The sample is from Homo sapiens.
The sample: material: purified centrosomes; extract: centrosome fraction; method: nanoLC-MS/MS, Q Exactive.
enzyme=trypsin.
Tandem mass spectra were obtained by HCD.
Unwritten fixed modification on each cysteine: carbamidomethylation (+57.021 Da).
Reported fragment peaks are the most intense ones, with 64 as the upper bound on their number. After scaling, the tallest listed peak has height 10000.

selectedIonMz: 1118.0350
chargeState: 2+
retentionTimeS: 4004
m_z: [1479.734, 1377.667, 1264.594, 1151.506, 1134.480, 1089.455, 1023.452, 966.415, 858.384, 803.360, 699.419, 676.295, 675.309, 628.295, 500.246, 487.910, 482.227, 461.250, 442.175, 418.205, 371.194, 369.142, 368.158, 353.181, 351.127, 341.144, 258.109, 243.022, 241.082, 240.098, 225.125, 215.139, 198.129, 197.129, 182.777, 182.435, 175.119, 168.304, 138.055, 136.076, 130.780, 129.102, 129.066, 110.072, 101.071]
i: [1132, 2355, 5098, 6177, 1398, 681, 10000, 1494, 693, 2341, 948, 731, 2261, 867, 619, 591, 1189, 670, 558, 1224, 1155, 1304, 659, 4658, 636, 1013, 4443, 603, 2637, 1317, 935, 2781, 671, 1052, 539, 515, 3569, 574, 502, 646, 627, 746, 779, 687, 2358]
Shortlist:
1. EIQEQETLLQGYQQENER | 70%
2. EQIEQETLLQGYQQENER | 30%
The peaks leave doubt about the order of one residue pair.
Precursor neutral mass: 2234.055 Da
Ion assignments under the best match:
ion	m/z
imm(Q)	101.071
imm(Y)	136.076
y1	175.119
a2	215.139
b2-H2O	225.125
internal QE-H2O	240.098
internal QE	258.109
b3-H2O	353.181
b3	371.194
y3	418.205
b4-H2O	482.227
b5	628.295
y5	675.309
y6	803.360
b7	858.384
y7	966.415
y8	1023.452
y9-NH3	1134.480
y9	1151.506
y10	1264.594
y11	1377.667